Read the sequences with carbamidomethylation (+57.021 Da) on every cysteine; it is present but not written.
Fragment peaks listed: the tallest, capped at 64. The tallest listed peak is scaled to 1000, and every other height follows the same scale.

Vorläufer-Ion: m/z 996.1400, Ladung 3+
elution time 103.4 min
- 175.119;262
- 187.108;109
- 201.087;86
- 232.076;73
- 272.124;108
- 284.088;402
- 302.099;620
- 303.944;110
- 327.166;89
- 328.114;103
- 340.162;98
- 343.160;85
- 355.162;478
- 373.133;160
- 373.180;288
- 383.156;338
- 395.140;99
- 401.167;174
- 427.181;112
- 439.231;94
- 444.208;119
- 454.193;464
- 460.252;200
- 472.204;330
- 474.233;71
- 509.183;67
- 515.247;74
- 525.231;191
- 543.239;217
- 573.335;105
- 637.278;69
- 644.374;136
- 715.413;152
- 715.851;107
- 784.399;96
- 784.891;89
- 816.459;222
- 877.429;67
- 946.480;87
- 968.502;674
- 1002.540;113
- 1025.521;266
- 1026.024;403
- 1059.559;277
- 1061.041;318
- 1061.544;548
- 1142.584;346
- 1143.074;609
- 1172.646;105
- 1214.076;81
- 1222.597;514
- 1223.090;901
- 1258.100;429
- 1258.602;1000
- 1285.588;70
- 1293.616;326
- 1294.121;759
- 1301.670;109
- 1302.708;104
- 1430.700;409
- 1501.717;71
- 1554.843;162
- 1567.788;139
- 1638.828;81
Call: EGDVAACYANPSLAHEELGWTAALGLDR
How sure: 0.99
PTMs: only the fixed ones | Chemical formula: C129H196N36O44S | Calculated mass: 2985.3927 Da | Error: +1.8 ppm | Backbone bonds with an ion: 19 of 27 | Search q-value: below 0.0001 | From protein: UDP-glucose 4-epimerase (Gale, Q8R059) | Species: Mus musculus | Neutral mass: 2985.398 Da | Order taken from the database: E1-D3, P11-L13, H15-E17, G25-D27
Explained peaks: 1258.60 = y23²⁺+i, 1223.09 = y22²⁺+i, 1294.12 = y24²⁺+i, 968.50 = y18²⁺, 302.10 = b3, 1061.54 = y20²⁺+i, 1222.60 = y22²⁺, 454.19 = b5-H2O, 1258.10 = y23²⁺, 1026.02 = y19²⁺+i, 284.09 = b3-H2O, 1142.58 = y21²⁺, 383.16 = b4-H2O, 472.20 = b5, 1293.62 = y24²⁺, 1061.04 = y20²⁺, 1059.56 = y10, 1025.52 = y19²⁺, 175.12 = y1, 816.46 = y8, 543.24 = b6, 460.25 = y4, 525.23 = b6-H2O, 401.17 = b4, 715.41 = y7, 1567.79 = y14, 644.37 = y6, 444.21 = a5, 1002.54 = y9, 272.12 = int GDV, 1172.65 = y11, 573.34 = y5, 395.14 = int ACY, 784.40 = y14²⁺, 343.16 = int GDVA, 1638.83 = y15, 1214.08 = y22-NH3²⁺, 515.25 = a6, 232.08 = int AC, 509.18 = int CYAN

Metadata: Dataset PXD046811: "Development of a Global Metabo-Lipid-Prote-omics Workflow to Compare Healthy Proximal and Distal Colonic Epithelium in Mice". The biological source of the sample is Mus musculus. Sample conditions: genotype: wild type; health: healthy. The protease here was trypsin. Acquired on Q Exactive HF-X with HCD.